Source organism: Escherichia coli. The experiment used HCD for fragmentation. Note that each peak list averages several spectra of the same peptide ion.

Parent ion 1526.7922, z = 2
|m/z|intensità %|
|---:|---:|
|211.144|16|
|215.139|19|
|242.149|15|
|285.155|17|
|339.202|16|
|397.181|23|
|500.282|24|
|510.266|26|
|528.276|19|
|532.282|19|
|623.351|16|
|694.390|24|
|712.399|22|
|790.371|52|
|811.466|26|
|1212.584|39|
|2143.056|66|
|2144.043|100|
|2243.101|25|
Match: SGVGGGILAVVPGVMGIAAFSPPLDEEGNSVR
Confidence: low, 60%
Peak assignments: internal PL 211.144, internal GIA 242.149, internal GGGI 285.155, b6-18 397.181, a7 500.282, b7-18 510.266, b7 528.276, y5 532.282, b8-18 623.351, b9-18 694.390, b9 712.399, y7 790.371, b10 811.466, y11 1212.584, y21 2143.056, y21+i 2144.043